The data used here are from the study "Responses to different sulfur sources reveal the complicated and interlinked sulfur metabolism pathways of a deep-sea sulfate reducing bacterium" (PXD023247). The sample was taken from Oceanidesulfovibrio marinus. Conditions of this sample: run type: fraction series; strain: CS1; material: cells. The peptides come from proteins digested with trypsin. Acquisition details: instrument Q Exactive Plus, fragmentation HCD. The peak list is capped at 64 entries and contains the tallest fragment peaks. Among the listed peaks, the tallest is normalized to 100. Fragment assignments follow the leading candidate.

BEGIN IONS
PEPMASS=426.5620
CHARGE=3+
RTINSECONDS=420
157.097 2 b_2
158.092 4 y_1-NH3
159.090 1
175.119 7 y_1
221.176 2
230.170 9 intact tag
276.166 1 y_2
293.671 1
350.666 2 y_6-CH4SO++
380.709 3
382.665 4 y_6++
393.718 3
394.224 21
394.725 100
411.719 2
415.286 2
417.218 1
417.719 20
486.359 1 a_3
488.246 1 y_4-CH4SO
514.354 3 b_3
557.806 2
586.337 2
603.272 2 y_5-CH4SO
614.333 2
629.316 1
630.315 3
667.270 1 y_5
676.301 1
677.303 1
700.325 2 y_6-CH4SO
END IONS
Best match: VGK[+229.1629]PDM[+15.9949]ETR [70%]
Neutral mass: 1276.664 Da